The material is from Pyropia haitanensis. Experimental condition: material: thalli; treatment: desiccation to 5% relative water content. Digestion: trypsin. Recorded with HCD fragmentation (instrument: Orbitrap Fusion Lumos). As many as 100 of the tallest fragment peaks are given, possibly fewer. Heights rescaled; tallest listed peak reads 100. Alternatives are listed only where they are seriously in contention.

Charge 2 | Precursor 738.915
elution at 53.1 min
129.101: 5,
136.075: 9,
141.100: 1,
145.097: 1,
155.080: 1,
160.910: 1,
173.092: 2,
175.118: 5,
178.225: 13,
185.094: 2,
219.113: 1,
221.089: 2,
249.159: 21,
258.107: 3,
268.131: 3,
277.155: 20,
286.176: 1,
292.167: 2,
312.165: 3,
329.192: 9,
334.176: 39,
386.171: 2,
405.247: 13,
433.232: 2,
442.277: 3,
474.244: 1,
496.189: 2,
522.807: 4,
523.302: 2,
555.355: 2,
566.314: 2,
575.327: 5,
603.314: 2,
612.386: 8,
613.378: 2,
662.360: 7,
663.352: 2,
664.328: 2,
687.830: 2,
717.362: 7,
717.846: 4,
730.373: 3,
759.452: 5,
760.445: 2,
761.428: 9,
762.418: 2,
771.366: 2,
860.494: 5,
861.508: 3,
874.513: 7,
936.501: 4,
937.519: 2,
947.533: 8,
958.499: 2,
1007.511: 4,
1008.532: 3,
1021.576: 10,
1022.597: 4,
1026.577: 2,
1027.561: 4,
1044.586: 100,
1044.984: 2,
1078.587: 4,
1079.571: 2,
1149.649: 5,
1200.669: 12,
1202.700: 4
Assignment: LYGVPSTFGILPGR
Estimated probability: 0.99
Modifications: none | Chemical formula: C70H109N17O18 | Calculated monoisotopic mass: 1475.8136 Da | Explained intensity: 60% | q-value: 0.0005 | Order not fixed by the main ion series: L1-Y2, P12-G13
Peak assignments:
m/z 1044.59: y10
m/z 334.18: b3
m/z 249.16: a2
m/z 277.16: b2
m/z 1200.67: y12
m/z 136.08: immonium Y
m/z 329.19: y3
m/z 612.39: y6
m/z 947.53: y9
m/z 175.12: y1
m/z 759.45: y7
m/z 860.49: y8
m/z 1027.56: y10-NH3
m/z 442.28: y4
m/z 312.17: y3-NH3
m/z 1026.58: y10-H2O
m/z 185.09: PS internal
m/z 603.31: PSTFGI internal
m/z 555.36: y5
m/z 155.08: PG internal